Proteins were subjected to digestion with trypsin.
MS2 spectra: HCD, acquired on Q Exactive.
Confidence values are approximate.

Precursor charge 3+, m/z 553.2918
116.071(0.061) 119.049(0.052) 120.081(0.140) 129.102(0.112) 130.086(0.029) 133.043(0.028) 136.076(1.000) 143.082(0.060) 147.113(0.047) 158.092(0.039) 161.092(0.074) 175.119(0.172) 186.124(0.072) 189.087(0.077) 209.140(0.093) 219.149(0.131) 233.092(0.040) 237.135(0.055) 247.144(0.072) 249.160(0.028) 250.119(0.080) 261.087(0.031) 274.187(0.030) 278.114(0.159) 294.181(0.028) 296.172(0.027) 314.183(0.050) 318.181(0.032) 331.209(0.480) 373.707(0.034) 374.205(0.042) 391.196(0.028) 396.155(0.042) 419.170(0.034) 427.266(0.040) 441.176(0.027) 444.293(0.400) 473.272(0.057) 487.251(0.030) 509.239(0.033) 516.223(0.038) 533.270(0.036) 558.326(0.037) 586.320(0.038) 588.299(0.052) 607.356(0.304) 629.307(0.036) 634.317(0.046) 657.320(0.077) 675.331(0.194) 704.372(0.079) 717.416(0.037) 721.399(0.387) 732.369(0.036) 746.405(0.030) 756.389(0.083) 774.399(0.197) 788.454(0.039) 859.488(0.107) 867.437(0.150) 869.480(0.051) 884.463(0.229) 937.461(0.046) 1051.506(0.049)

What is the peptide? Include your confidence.
  STGKVDSVYNYLGVR (prob. 0.99)

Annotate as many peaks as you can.
136.076 (immonium Y) | 331.209 (y3) | 444.293 (y4) | 721.399 (y6) | 607.356 (y5) | 884.463 (y7) | 774.399 (b8) | 675.331 (b7) | 175.119 (y1) | 278.114 (YN internal) | 867.437 (y7-NH3) | 756.389 (b8-H2O) | 250.119 (YN-CO internal) | 704.372 (y6-NH3) | 657.320 (b7-H2O) | 189.087 (b2) | 161.092 (a2) | 186.124 (GK internal) | 473.272 (b5) | 588.299 (b6) | 314.183 (y3-NH3) | 1051.506 (b10) | 634.317 (y11-NH3++) | 937.461 (b9) | 374.205 (b4) | 427.266 (y4-NH3) | 158.092 (y1-NH3) | 746.405 (a8) | 274.187 (y2) | 391.196 (NYL internal) | 441.176 (YNY internal)